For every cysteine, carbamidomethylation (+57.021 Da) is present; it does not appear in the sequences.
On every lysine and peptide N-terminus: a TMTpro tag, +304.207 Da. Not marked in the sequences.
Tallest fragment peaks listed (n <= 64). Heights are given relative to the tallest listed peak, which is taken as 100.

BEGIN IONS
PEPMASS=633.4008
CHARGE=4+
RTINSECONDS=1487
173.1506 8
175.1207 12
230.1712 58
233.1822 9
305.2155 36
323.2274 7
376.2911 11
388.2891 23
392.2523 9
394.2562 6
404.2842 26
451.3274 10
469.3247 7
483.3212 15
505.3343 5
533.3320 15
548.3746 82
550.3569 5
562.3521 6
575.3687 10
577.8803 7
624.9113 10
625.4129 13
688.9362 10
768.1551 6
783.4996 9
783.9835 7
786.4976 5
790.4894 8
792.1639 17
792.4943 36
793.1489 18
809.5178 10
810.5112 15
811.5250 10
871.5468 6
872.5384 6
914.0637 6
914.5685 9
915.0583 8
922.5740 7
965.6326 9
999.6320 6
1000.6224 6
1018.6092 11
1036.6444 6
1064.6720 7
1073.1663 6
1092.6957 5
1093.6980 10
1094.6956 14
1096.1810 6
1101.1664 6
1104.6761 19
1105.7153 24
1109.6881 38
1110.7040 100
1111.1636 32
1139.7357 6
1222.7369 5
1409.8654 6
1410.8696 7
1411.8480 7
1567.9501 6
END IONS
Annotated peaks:
y1 +K	451.3274
y2 +P	548.3746
y5++ +SSK	577.8803
y9++	783.4996
y10++ +K	999.6320
b1 +V	404.2842
b2 +E	533.3320
b3 +K	965.6326
b3++	483.3212
b5++ +PS	575.3687
b6++ +V	624.9113
b7++ +Q	688.9362
a1	376.2911
a2	505.3343
cleaved tag	305.2155
b6++ 13C	625.4129
First choice: VEKPSVQSSKPK
Assignment confidence: 99%
Next best: none found
Theoretical neutral mass: 2529.5636 Da; Mass error: +4.1 ppm; Explained intensity: 29%; Protein match: Microtubule-associated protein 6 (Map6, Q7TSJ2); Protein positions: 503-514; Organism: Mus musculus; Precursor neutral mass: 2529.574 Da

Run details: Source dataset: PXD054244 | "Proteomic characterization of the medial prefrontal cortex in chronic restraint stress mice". The analysed material came from Mus musculus. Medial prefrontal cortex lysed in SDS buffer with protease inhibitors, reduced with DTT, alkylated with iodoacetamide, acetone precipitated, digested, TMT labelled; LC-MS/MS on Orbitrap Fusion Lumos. The sample: material: medial prefrontal cortex. Proteins were proteolysed with trypsin. Instrument = Orbitrap Fusion Lumos.